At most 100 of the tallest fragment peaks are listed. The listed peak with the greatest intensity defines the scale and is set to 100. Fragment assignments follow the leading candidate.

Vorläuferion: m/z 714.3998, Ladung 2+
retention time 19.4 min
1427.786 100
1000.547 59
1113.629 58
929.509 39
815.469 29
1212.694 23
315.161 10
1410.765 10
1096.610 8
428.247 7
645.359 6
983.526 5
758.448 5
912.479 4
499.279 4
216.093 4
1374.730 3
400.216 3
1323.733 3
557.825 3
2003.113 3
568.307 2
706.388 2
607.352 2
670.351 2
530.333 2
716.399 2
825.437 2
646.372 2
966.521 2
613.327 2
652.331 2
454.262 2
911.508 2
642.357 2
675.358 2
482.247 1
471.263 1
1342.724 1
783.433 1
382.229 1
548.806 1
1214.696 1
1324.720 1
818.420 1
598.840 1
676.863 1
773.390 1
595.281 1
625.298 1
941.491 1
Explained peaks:
  216.093 b2+
  315.161 b3+
  428.247 b4+
  499.279 b5+
  530.333 y4+
  548.806 y10-NH3++
  613.327 b6+
  642.357 a7+
  645.359 y5+
  646.372 y5+ M+1
  652.331 b7-H2O+
  670.351 b7+
  758.448 y6+
  783.433 b8+
  815.469 y7+
  911.508 y8-H2O+
  912.479 y8-NH3+
  929.509 y8+
  983.526 y9-NH3+
  1000.547 y9+
  1096.610 y10-NH3+
  1113.629 y10+
  1212.694 y11+
  1323.733 y12-NH3+
  1324.720 y12-NH3+ M+1
  1427.786 precursor+
Peptide call: SQVLANGLDNKLR
Assignment confidence: near certain, 99%
Other contenders: nothing close
Mass error: -2.9 ppm
Intensity explained: 88%
From protein: Small ribosomal subunit protein uS13 (RPS18, P62269)
Position in protein: 96-108
Protein's organism: Homo sapiens
Order not shown by the fragments: S1-Q2, N10-R13

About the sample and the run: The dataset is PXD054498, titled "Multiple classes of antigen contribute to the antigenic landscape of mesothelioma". The sample under study is from Homo sapiens. The sample: material: pleural effusion cells; clinical group: epithelioid malignant pleural mesothelioma; extract: HLA class I peptides (W6/32 immunoprecipitation). No digest: the peptides were measured without adding a protease. Run on Bruker Daltonics timsTOF series.